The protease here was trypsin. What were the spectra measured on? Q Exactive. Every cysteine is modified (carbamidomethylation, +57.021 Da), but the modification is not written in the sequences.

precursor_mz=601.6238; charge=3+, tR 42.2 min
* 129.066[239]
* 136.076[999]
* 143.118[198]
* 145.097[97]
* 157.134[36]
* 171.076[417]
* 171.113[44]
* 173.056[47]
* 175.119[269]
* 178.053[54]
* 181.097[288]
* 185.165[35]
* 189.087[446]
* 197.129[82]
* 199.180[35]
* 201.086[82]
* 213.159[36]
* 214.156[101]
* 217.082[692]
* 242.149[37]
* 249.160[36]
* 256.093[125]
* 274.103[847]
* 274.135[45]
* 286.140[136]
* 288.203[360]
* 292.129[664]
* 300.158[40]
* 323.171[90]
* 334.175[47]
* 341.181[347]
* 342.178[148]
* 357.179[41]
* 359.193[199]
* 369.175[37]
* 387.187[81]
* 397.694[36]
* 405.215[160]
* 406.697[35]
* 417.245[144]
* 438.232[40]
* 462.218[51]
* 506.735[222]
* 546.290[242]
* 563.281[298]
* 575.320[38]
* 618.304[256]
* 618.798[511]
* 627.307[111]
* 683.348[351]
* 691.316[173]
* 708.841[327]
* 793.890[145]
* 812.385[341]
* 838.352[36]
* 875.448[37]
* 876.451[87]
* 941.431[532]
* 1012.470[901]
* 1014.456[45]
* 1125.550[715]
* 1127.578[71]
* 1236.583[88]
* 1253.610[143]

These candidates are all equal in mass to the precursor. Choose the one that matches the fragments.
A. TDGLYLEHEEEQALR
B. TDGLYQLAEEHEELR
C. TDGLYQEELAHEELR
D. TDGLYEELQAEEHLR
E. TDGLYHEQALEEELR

Option: B; peptide: TDGLYQLAEEHEELR. Totals of matched b and y ions: 9 for A, 20 for B, 15 for C, 11 for D and 11 for E.

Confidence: 99%
Fragment annotation: Y immonium = 136.076 | GL-CO internal = 143.118 | GL internal = 171.113 | DG internal = 173.056 | y1 = 175.119 | a2 = 189.087 | AE internal = 201.086 | QL-CO internal = 214.156 | b2 = 217.082 | QL internal = 242.149 | b3-H2O = 256.093 | b3 = 274.103 | DGL internal = 286.140 | y2 = 288.203 | YQ internal = 292.129 | GLY internal = 334.175 | y5(2+) = 342.178 | a4 = 359.193 | b4-H2O = 369.175 | b4 = 387.187 | y6-H2O(2+) = 397.694 | LYQ internal = 405.215 | y6(2+) = 406.697 | y3 = 417.245 | y7-H2O(2+) = 462.218 | y8(2+) = 506.735 | y4 = 546.290 | y9(2+) = 563.281 | y10-H2O(2+) = 618.304 | y10-NH3(2+) = 618.798 | y10(2+) = 627.307 | y5 = 683.348 | y11(2+) = 708.841 | y13(2+) = 793.890 | y6 = 812.385 | y7 = 941.431 | y8 = 1012.470 | y9 = 1125.550 | y10-NH3 = 1236.583 | y10 = 1253.610